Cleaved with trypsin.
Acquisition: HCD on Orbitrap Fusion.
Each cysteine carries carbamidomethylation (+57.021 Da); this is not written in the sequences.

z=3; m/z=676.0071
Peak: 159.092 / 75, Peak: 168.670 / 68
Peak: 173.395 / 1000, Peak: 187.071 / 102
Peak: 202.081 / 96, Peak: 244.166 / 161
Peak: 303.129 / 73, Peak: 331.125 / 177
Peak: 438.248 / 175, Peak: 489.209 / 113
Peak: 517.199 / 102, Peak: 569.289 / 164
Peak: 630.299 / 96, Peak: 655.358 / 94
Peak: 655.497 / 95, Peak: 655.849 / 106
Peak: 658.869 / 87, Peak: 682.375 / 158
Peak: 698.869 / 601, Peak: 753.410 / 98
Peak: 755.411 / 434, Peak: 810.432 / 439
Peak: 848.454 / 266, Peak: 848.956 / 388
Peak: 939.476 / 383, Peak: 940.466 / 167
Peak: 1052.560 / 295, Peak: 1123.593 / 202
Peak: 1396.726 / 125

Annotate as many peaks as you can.
159.092 = Imm-W, 187.071 = int GE, 202.081 = b3, 244.166 = y2, 303.129 = a4, 331.125 = b4, 438.248 = y4, 489.209 = a5, 517.199 = b5, 569.289 = y5, 630.299 = b6, 655.358 = y13^2, 682.375 = y6, 698.869 = y14^2, 753.410 = y7, 755.411 = y15^2, 810.432 = y8, 848.454 = y16^2, 848.956 = y16^2 isotope, 939.476 = y9, 940.466 = b19^2, 1052.560 = y10, 1123.593 = y11, 1396.726 = y14

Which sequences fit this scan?
SGGEWISSVALEGALMGHPK
Match confidence: 99%
Close rivals: nothing close

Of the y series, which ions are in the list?
y2, y4, y5, y6, y7, y8, y9, y10, y11, y13, y14, y15 and y16.